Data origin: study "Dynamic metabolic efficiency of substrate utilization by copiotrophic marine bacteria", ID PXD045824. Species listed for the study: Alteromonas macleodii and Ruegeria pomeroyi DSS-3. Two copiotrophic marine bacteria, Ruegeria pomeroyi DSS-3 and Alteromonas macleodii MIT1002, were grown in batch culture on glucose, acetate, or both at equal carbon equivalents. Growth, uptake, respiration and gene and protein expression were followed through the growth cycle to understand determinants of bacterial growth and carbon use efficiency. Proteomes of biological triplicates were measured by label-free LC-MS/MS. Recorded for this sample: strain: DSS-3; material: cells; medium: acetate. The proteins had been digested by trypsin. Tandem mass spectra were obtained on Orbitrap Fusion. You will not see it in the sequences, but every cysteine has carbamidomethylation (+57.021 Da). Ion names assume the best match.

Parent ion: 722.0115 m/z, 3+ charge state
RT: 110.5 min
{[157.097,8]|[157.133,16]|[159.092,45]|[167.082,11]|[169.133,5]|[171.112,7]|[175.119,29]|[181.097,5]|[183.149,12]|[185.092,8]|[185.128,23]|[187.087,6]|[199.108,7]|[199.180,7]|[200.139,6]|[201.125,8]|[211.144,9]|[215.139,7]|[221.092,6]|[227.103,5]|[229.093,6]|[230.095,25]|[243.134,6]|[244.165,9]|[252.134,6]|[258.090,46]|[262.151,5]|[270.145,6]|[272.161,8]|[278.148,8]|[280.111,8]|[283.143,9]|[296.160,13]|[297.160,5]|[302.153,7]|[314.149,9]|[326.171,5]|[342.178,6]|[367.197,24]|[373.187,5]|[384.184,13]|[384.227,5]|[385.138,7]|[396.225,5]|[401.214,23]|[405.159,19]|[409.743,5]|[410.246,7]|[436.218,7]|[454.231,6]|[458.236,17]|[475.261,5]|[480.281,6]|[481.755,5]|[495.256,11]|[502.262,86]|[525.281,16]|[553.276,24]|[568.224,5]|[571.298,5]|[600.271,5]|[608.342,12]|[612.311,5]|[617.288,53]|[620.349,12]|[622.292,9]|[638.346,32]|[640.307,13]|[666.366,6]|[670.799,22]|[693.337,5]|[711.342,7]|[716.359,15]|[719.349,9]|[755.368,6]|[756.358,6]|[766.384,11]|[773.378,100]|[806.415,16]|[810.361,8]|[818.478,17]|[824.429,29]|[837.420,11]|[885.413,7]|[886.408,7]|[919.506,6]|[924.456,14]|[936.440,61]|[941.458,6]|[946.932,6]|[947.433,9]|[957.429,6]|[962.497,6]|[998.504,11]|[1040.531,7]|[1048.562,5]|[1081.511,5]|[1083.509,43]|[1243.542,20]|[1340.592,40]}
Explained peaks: y1+ +R 175.119, y3+ +PE 401.214, y4+ +T 502.262, y5+ +D 617.288, y6+ +V 716.359, y7+ +G 773.378, y8+ +Y 936.440, y9+ +F 1083.509, y10+ +C 1243.542, y11+ +P 1340.592, y11++ 670.799, y16++ 946.932, b2+ +IA 185.128, b3+ +S 272.161, b7+ 638.346, b8+ +W 824.429, b10+ +PC 1081.511, y3-NH3+ 384.184, y7-H2O+ 755.368, y7-NH3+ 756.358, b8-H2O+ 806.415, a2+ 157.133, a3+ 244.165, int. GV 157.097, int. SP-H2O 167.082, int. PT-CO 171.112, int. PT-H2O 181.097, int. SP 185.092, int. PT 199.108, int. YG 221.092, int. PE 227.103, int. PC-CO 230.095, int. PTA-H2O 252.134, int. PC 258.090, int. PTA 270.145, int. PPT-H2O 278.148, int. PPT 296.160, int. PPTA 367.197, int. PCF 405.159, int. PPTAW 553.276, int. PCFY 568.224, Imm-W 159.092, y16++ M+1 947.433
Rank 1: IASPPTAWPCFYGVDTPER (confident)
Elemental formula: C99H142N24O29S
Monoisotopic mass: 2163.0095 Da
Mass error: +1.5 ppm
Explained intensity: 68%
Cleavages seen: 13 of 18
Taxon: Ruegeria pomeroyi
Order not fixed by the main ion series: I1-A2, P4-A7, P17-E18
Probable co-eluting peptide: LLDQTVTLEDLSAQYNVSR, charge 3, m/z 722.37; its peaks: y2+ 262.151, y4+ 475.261, y6+ 766.384, y7+ 837.420, y8+ 924.456